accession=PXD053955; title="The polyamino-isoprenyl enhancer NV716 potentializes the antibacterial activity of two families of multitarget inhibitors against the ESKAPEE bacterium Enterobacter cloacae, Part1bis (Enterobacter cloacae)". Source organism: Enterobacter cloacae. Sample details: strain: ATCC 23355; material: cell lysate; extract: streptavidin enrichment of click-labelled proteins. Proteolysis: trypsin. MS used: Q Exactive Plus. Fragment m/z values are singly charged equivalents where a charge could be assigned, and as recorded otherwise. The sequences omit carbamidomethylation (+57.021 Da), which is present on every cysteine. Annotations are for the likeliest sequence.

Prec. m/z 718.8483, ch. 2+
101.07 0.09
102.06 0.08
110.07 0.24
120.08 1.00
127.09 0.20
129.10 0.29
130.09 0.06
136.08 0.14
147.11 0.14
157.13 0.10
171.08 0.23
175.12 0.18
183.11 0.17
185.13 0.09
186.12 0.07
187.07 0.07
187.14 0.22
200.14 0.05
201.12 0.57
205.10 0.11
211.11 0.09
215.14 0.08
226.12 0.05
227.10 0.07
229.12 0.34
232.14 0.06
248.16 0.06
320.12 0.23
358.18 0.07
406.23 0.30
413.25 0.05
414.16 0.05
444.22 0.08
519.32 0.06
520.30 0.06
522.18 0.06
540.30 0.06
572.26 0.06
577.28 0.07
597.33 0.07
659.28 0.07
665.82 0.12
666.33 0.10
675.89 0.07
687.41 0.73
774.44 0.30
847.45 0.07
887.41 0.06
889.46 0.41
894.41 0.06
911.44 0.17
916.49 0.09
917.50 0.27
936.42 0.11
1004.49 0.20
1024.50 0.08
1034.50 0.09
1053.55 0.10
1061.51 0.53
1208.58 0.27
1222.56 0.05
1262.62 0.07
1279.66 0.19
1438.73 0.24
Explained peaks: a1 = 102.06; imm(F) = 120.08; y1-H2O = 129.10; y1-NH3 = 130.09; y1 = 147.11; int(AI-CO) = 157.13; int(AI) = 185.13; a2 = 201.12; int(FG) = 205.10; b2-H2O = 211.11; b2 = 229.12; y2 = 248.16; int(FGD) = 320.12; b3-H2O = 358.18; y4 = 406.23; y5 = 519.32; y7 = 687.41; y8 = 774.44; y9 = 889.46; y10 = 1004.49; y11 = 1061.51; y12 = 1208.58
Top candidate: EVFGDN[Deamidated]SPAISATK
Assignment confidence: very strong
PTMs: deamidation on N6; Error: -0.7 ppm; Matched intensity: 57%; Observed mass: 1435.682 Da; Stretches of unproven order: E1-V2, P8-A9, S11-A12